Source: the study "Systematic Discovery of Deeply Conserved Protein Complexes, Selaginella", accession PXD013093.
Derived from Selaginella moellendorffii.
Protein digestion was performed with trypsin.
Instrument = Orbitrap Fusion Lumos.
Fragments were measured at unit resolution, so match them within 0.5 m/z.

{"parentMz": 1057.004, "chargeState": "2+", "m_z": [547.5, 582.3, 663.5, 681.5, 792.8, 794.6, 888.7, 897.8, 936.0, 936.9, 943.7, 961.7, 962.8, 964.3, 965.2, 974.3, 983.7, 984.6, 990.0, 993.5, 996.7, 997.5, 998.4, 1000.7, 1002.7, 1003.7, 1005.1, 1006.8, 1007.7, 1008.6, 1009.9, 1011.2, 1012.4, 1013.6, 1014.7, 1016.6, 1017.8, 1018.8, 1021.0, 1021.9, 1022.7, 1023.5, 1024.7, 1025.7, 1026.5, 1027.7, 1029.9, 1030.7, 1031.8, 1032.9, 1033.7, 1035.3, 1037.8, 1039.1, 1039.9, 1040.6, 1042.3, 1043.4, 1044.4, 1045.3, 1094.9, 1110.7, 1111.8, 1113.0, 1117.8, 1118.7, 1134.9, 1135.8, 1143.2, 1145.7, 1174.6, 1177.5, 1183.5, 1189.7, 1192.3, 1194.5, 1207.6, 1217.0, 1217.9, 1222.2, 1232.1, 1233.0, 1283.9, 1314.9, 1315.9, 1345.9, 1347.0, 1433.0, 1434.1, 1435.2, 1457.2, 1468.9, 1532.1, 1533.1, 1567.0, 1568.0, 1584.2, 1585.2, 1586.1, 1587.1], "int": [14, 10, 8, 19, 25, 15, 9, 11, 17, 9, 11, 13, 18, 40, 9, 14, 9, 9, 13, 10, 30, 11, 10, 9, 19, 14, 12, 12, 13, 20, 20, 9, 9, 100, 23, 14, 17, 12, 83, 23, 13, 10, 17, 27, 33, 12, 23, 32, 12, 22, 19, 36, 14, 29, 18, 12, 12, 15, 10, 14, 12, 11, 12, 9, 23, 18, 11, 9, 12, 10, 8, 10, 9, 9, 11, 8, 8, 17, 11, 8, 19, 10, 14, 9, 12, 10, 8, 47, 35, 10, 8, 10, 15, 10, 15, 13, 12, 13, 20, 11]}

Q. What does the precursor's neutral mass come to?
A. Take the m/z, subtract 1.00728, multiply what remains by 2, and you get 2111.993 Da.

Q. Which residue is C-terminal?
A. That is lysine (K).

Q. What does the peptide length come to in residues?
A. 19 residues.

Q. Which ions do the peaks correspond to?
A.
y5 547.5
y8 888.7
y9 1002.7
y10 1117.8
y12 1345.9
y13 1433.0
y14 1532.1
y17++ 964.3
b5 582.3
b6 681.5
b9 996.7
b6-H2O 663.5
b9 M+1 997.5
y9 M+1 1003.7
y10 M+1 1118.7
y12 M+1 1347.0
y13 M+1 1434.1
y14 M+1 1533.1

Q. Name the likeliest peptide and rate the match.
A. ADHEEVSEVDNELVSAIEK
Reliability: 0.99

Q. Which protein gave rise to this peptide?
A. Nucleosome assembly protein family (SELMODRAFT_89449, D8RAP3), residues 9 to 27 (shared; other genes: 1).

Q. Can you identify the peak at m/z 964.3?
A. The ion observed at m/z 964.3 is y17++. It represents the last 17 residues (HEEVSEVDNELVSAIEK), charge 2+.

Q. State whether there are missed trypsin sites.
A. Count: 0.

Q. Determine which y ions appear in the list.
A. y5, y8, y9, y10, y12, y13, y14 and y17.